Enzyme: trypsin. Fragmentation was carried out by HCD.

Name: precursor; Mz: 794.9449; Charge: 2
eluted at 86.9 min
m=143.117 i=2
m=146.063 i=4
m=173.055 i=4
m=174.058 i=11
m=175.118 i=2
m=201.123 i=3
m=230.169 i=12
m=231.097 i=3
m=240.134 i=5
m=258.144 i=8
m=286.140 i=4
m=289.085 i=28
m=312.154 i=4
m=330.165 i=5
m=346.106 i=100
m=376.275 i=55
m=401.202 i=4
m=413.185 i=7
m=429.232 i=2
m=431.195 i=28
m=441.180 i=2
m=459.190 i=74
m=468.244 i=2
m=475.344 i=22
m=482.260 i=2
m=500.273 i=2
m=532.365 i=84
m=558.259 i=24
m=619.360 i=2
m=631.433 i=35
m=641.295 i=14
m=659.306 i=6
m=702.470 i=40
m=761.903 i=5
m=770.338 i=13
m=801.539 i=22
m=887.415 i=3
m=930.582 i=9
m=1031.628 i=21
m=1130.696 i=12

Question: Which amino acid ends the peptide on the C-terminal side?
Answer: Lysine, i.e. K.

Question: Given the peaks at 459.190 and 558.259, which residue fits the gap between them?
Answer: A difference of 99.069 is observed; it matches valine (V), residue mass 99.068.

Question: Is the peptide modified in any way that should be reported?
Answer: Yes, it bears acetylation on the N-terminus and a TMT 6/10/11-plex tag on K13.

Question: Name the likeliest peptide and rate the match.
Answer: (ac)-MDGIVTEVAVGVK(tmt) - 99%

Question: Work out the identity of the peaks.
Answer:
ion	m/z
y1	376.275
y2	475.344
y3	532.365
y4	631.433
y5	702.470
y6	801.539
y7	930.582
y8	1031.628
y9	1130.696
b1	174.058
b2	289.085
b3	346.106
b4	459.190
b5	558.259
b6	659.306
b8	887.415
b4-H2O	441.180
b6-H2O	641.295
b7-H2O	770.338
a1	146.063
a4	431.195
internal DG	173.055
internal VT	201.123
internal TE	231.097
internal DGI	286.140
internal VTE-H2O	312.154
internal VTE	330.165
internal TEVA	401.202
internal VTEV	429.232
whole tag	230.169